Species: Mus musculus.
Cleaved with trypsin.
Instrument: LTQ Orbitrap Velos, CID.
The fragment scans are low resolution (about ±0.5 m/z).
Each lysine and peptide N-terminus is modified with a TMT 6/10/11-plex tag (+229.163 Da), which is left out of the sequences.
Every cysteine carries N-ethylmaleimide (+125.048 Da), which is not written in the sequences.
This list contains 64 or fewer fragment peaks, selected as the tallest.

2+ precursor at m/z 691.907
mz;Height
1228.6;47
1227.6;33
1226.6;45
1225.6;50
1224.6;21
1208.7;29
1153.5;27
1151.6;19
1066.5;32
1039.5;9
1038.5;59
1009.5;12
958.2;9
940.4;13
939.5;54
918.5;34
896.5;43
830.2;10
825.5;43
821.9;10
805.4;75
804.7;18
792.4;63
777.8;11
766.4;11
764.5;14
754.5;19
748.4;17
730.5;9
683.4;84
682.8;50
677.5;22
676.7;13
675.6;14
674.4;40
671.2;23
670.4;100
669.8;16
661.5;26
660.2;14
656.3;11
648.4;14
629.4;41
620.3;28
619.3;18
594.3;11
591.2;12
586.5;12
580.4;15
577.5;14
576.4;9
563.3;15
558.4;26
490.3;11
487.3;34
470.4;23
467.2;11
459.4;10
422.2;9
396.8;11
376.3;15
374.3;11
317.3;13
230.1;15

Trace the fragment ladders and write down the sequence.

With m/z 691.907 and charge 2+, the precursor has a neutral mass of 1381.799 Da.

y ladder as read from the C-terminus, with water plus a proton (19.018) as the base:
y 754.5: +735.5 = an unassigned stretch
y 825.5: +71.0 = A
y 896.5: +71.0 = A
y 1009.5: +113.0 = L/I
y 1066.5: +57.0 = G
Gap between the last y ion and the whole peptide (MH+): 316.3 = S with the terminal +229.16

The b ladder begins at 1.007 (a proton) and is read from the N-terminus:
b1 317.3: +316.3 = S with the terminal +229.16
b2 374.3: +57.0 = G
b3 487.3: +113.0 = L/I
b4 558.4: +71.1 = A
b5 629.4: +71.0 = A
b6 792.4: +163.0 = Y
b7 939.5: +147.1 = F
b8 1038.5: +99.0 = V
b9 1151.6: +113.1 = L/I
b10 1208.7: +57.1 = G
Remainder from the last b ion to MH+ minus water: 156.1 = R

The matched sequence, SGLAAYFVLGR, has a theoretical mass of 1381.792 Da. These steps cannot tell L from I.

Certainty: very strong
Fragment annotation: [(792.4, "b(6)"), (1038.5, "b(8)"), (939.5, "b(7)"), (682.8, "p-H2O(2+)"), (896.5, "y(8)"), (825.5, "y(7)"), (629.4, "b(5)"), (487.3, "b(3)"), (1066.5, "y(10)"), (1208.7, "b(10)"), (558.4, "b(4)"), (754.5, "y(6)"), (1151.6, "b(9)"), (317.3, "b(1)"), (940.4, "b(7) M+1"), (1009.5, "y(9)"), (374.3, "b(2)"), (459.4, "a(3)"), (1039.5, "b(8) M+1")]